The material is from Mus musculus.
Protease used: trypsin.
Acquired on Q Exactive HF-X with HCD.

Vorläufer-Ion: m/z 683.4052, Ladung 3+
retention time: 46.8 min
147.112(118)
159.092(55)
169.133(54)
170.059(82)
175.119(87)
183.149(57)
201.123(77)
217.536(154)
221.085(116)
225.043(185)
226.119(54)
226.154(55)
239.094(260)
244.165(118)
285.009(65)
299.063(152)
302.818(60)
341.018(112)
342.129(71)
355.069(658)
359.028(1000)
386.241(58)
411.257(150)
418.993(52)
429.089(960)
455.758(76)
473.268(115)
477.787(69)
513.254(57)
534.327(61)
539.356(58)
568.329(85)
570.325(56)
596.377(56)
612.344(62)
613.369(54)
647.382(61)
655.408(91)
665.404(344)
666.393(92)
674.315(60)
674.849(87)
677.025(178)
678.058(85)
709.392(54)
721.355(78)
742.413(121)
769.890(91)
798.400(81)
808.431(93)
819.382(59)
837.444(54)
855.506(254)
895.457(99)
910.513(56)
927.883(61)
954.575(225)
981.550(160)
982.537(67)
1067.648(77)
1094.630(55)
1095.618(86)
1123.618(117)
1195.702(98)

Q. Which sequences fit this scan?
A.
  KLQNQLQGAIVIERPNVK (prob. 0.99)

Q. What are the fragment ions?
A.
y(1) 147.112
b(8)++ 455.758
y(8)++ 477.787
y(9)++ 534.327
b(5) 612.344
y(5) 613.369
y(6) 742.413
y(7) 855.506
b(8) 910.513
y(8) 954.575
b(9) 981.550
y(9) 1067.648
b(10) 1094.630
y(11) 1195.702

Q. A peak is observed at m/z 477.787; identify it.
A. The peak at m/z 477.787 is y(8)++: the last 8 residues (VIERPNVK), charge 2+.

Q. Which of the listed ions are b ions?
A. b5, b8, b9 and b10.

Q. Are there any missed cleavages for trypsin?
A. 1 altogether: after K1.

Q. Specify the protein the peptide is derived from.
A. Vacuolar protein sorting-associated protein 4B (Vps4b, P46467), residues 115 to 132.